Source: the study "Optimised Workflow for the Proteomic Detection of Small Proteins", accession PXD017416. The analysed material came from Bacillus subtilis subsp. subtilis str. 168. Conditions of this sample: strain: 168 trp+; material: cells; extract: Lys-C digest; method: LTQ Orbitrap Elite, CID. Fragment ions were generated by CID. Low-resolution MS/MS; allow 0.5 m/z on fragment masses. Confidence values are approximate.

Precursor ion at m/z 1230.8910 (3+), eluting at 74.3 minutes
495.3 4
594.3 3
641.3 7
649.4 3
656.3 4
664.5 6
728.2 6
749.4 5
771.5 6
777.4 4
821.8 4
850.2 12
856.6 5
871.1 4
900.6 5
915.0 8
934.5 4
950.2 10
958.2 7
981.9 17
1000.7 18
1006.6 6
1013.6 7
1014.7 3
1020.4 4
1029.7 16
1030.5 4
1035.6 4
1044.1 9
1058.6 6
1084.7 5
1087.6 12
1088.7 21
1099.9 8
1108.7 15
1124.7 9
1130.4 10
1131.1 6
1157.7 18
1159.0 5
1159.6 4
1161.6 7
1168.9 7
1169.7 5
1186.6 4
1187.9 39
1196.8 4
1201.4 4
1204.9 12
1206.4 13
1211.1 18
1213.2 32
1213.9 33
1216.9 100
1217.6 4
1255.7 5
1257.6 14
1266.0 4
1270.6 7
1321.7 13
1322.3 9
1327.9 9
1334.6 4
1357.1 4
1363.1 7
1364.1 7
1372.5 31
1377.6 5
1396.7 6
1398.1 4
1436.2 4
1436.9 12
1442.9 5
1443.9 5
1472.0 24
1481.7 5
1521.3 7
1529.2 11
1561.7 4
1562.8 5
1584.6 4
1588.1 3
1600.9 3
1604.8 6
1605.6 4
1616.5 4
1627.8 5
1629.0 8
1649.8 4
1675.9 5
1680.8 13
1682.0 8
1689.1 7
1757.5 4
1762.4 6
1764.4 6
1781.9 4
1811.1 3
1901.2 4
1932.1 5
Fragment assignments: 771.5 (y7) | 900.6 (y8) | 1029.7 (y9) | 1327.9 (y12) | 1442.9 (y13) | 1627.8 (y15) | 850.2 (y16++) | 950.2 (y18++) | 1000.7 (y19++) | 1044.1 (y20++) | 1321.7 (y25++) | 1372.5 (y26++) | 1436.2 (y27++) | 1472.0 (y28++) | 981.9 (y28+++) | 1529.2 (y29++) | 1087.6 (y31+++) | 1130.4 (y32+++) | 1377.6 (b13) | 1604.8 (b15) | 1680.8 (y16-H2O) | 1157.7 (y10 or y22++) | 1443.9 (y13 M+1) | 1605.6 (b15 M+1)
Likeliest peptide: (carb)-GSDESDDAKTEAQVQSTAEAGQDVAKEEQAQEPAK (confidence 0.70)
Measured neutral mass: 3689.651 Da